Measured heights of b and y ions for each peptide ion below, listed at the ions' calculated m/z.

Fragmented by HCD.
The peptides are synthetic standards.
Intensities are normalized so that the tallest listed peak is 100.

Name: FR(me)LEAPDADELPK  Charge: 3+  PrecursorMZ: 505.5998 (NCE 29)
147.113	3	y1+
244.166	39	y2+
280.663	5	b4++
301.163	3	y5++
316.182	3	b5++
318.192	3	b2+
336.682	1	y6++
357.250	8	y3+
364.708	3	b6++
422.222	2	b7++
431.277	3	b3+
442.722	75	y8++
478.240	3	y9++
486.292	10	y4+
560.319	54	b4+
601.319	15	y5+
631.356	100	b5+
672.356	28	y6+
787.383	40	y7+
843.436	14	b7+
884.436	20	y8+
914.473	1	b8+
1158.543	1	b10+

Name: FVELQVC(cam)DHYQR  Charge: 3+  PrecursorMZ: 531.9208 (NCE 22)
247.144	17	b2+
376.187	4	b3+
439.682	2	y6++
489.217	4	y7++
553.246	9	y8++
609.788	17	y9++
674.309	100	y10++
723.843	10	y11++
878.357	2	y6+
977.426	1	y7+

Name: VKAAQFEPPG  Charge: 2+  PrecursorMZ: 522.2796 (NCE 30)
173.092	40	y2+
228.171	6	b2+
270.145	100	y3+
299.208	1	b3+
370.245	2	b4+
387.711	2	b7++
436.237	2	b8++
498.303	4	b5+
645.372	4	b6+
774.414	28	b7+
871.467	8	b8+

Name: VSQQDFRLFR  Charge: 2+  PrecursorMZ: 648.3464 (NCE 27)
175.119	60	y1+
187.108	7	b2+
315.166	4	b3+
322.187	10	y2+
369.724	100	y5++
427.238	4	y6++
435.271	13	y3+
443.225	5	b4+
487.756	1	b8++
491.267	5	y7++
555.296	13	y8++
558.252	27	b5+
561.291	2	b9++
598.812	18	y9++
738.441	37	y5+
853.468	5	y6+
861.421	5	b7+
974.505	4	b8+
981.526	2	y7+
1121.574	24	b9+

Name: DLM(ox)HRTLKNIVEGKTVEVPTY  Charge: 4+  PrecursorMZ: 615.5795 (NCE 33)
182.081	100	y1+
229.118	17	b2+
283.129	17	y2+
335.160	2	b5++
376.154	2	b3+
380.182	34	y3+
442.226	3	b7++
446.583	2	b11+++
479.250	3	y4+
497.266	4	y9++
506.274	16	b8++
551.303	3	b14+++
563.295	18	b9++
584.986	6	b15+++
597.668	2	y16+++
611.322	16	y11++
618.008	6	b16+++
619.837	27	b10++
661.023	14	b17+++
669.372	20	b11++
694.045	24	b18+++
695.388	2	y18+++
726.396	4	b19+++
733.893	13	b12++
744.400	3	y19+++
760.079	3	b20+++
762.404	7	b13++
826.451	10	b14++
876.975	3	b15++
883.445	5	b7+
926.509	6	b16++
991.030	7	b17++
1011.540	3	b8+
1040.565	6	b18++

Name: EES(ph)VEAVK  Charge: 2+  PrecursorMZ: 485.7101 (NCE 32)
147.113	63	y1+
246.181	31	y2+
259.092	4	b2+
317.218	50	y3+
446.261	100	y4+
545.329	11	y5+
712.328	9	y6+

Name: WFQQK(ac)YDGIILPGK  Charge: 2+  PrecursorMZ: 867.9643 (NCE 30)
147.113	5	y1+
204.134	9	y2+
301.187	100	y3+
334.155	7	b2+
414.271	22	y4+
462.214	6	b3+
527.355	5	y5+
590.272	3	b4+
697.461	5	y7+
701.390	2	y12++
760.378	4	b5+
812.488	4	y8+
923.441	2	b6+
975.551	10	y9+
1038.468	2	b7+
1095.489	2	b8+
1145.656	7	y10+
1208.573	3	b9+
1273.715	4	y11+
1321.658	3	b10+
1401.774	2	y12+
1434.742	1	b11+